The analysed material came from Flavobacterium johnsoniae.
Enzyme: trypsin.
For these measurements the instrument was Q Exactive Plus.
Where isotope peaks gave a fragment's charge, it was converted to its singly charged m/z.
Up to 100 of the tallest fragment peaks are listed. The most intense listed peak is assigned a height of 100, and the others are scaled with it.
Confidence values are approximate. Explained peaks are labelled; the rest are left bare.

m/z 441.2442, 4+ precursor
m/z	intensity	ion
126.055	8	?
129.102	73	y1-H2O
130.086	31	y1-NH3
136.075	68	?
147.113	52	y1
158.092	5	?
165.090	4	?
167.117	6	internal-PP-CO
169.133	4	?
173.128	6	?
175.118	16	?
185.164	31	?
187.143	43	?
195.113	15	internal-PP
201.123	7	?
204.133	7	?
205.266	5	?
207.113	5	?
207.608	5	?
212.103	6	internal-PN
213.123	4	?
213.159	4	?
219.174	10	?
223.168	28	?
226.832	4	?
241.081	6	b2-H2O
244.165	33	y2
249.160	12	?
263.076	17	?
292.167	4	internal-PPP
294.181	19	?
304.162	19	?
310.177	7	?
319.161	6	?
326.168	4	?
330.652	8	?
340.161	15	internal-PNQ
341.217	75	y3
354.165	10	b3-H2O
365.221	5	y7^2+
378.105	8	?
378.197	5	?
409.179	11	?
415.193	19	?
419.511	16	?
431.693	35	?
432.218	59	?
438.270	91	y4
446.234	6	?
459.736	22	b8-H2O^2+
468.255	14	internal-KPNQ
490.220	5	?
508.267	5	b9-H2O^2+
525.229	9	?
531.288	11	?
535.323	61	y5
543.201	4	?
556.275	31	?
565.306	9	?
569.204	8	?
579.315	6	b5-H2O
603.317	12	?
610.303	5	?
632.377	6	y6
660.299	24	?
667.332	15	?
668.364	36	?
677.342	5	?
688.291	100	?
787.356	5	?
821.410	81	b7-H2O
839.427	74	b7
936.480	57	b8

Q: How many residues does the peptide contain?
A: A total of 16 residues.

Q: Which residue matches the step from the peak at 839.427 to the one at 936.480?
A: The interval measures 97.053 and matches proline (P), residue mass 97.053.

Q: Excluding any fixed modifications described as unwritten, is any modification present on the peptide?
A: Nope.

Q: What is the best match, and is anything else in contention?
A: EEIKPNQPPPPPPPPK (99%)

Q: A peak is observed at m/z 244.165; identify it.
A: m/z 244.165 corresponds to y2, i.e. the last 2 residues (PK), charge 1+.